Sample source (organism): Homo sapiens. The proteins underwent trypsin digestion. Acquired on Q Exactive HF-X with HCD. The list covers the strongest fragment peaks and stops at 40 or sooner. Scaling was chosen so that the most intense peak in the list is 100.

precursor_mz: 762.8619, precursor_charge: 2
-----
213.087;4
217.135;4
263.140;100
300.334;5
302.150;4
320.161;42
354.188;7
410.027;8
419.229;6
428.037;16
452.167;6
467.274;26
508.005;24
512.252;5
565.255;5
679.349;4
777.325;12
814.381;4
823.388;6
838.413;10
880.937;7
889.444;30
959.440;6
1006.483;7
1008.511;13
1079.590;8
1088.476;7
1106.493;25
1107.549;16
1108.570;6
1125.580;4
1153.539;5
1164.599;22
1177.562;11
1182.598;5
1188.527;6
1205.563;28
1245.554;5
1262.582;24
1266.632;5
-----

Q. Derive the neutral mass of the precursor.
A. Take the m/z, subtract 1.00728, multiply what remains by 2, and you get 1523.709 Da.

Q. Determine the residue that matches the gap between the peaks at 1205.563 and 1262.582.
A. Here the gap is 57.019, a match for glycine (G) with its residue mass of 57.021.

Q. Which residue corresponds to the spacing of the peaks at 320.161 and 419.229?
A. Observed 99.068, residue mass 99.068, matched to valine (V).

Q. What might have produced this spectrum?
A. {"NRT(ph)LPDLSEVGPF": "99%"}

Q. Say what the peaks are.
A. 213.087 is int PD, 263.140 is y_2, 302.150 is y_3-H2O, 320.161 is y_3, 354.188 is b_3-H3PO4, 419.229 is y_4, 452.167 is b_3, 467.274 is b_4-H3PO4, 565.255 is b_4, 679.349 is b_6-H3PO4, 777.325 is b_6, 959.440 is b_8-H2O, 1008.511 is b_9-H3PO4, 1088.476 is b_9-H2O, 1106.493 is b_9, 1164.599 is b_11-H3PO4, 1177.562 is a_10, 1188.527 is b_10-NH3, 1205.563 is b_10, 1245.554 is b_11-NH3, 1262.582 is b_11